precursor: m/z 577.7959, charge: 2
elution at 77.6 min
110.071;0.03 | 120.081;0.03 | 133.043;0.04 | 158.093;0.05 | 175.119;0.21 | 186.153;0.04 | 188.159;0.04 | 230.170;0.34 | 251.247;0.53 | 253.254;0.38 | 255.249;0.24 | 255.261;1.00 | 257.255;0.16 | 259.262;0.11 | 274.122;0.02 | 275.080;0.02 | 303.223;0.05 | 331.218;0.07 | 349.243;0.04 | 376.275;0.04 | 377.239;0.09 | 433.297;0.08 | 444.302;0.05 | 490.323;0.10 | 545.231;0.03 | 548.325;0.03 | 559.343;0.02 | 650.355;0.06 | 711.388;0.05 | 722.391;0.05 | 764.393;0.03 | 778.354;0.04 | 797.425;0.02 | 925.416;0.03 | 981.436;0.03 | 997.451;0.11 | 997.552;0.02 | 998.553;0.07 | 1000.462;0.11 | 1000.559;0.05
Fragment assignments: immonium F at 120.081; immonium C(cam) at 133.043; y1-NH3 at 158.093; y1 at 175.119; whole tag at 230.170; a1 at 349.243; b1 at 377.239; b2 at 490.323; b3 at 650.355; b4 at 764.393; y6 at 778.354
Assignment: (+229.16)-FIC(+57.02)NTDR [highly likely]
Chemical formula: C46[13C]4H80N13[15N]O15S | Monoisotopic mass: 1153.5753 Da | Error: +1.7 ppm | Matched intensity: 23% | Cleavages seen: 5 of 6 | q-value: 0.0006 | Protein match: U2-associated protein SR140 (MGAL_10B030996, A0A8B6BK12) | Location: 318-324 | Protein's organism: Mytilus galloprovincialis | Precursor neutral mass: 1153.577 Da | Order not shown by the fragments: T5-D6

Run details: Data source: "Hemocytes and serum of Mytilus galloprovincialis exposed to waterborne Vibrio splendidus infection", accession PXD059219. Taxonomy: Mytilus galloprovincialis. Hemolymph pools centrifuged into hemocytes and serum; urea/thiourea/CHAPS lysis, acetone precipitation, TCEP/IAA, trypsin digestion; TMT-10plex labelling (5 control, 5 infected), high-pH reversed-phase fractionation into 8 fractions; nanoLC-MS/MS on LTQ-Orbitrap Elite. enzyme=trypsin. The mass spectrometer was LTQ Orbitrap Elite.